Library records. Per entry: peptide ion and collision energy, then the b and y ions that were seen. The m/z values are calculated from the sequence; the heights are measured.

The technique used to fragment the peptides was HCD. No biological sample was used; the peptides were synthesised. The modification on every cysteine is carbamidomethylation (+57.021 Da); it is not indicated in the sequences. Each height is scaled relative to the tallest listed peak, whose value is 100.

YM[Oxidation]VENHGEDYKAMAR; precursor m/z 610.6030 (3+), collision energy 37
175.119 74 [y1], 246.156 14 [y2], 288.668 5 [y5++], 311.106 38 [b2], 370.200 16 [y6++], 377.197 22 [y3], 410.174 3 [b3], 448.234 100 [y4]
520.745 7 [y9++], 576.329 36 [y5], 589.275 76 [y10++], 646.296 26 [y11++], 710.817 29 [y12++], 739.392 52 [y6], 760.352 60 [y13++], 854.419 34 [y7]
983.461 22 [y8], 1040.483 97 [y9], 1177.542 7 [y10], 1291.585 7 [y11]

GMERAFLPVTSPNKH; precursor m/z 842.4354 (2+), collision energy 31
156.077 100 [y1], 284.172 11 [y2], 474.213 5 [b4], 495.267 32 [y4], 582.299 16 [y5], 683.347 16 [y6], 692.318 11 [b6], 805.403 63 [b7]
879.468 32 [y8], 1001.524 26 [b9], 1102.571 21 [b10], 1189.603 58 [b11], 1400.699 16 [b13], 1528.794 42 [b14]

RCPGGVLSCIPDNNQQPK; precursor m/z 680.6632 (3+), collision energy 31
147.113 2 [y1], 244.166 11 [y2], 314.155 4 [b6++], 317.139 1 [b2], 370.697 21 [b7++], 372.224 8 [y3], 414.213 7 [b8++], 470.728 40 [y8++]
494.229 1 [b9++], 500.283 1 [y4], 527.270 3 [y9++], 528.235 5 [b5], 550.771 3 [b10++], 614.326 1 [y5], 627.303 43 [b6], 728.369 8 [y6]
740.387 15 [b7], 827.419 9 [b8], 843.396 7 [y7], 940.448 100 [y8], 942.441 9 [y17++], 987.450 27 [b9], 1053.532 5 [y9], 1100.534 13 [b10]
1300.595 1 [y11]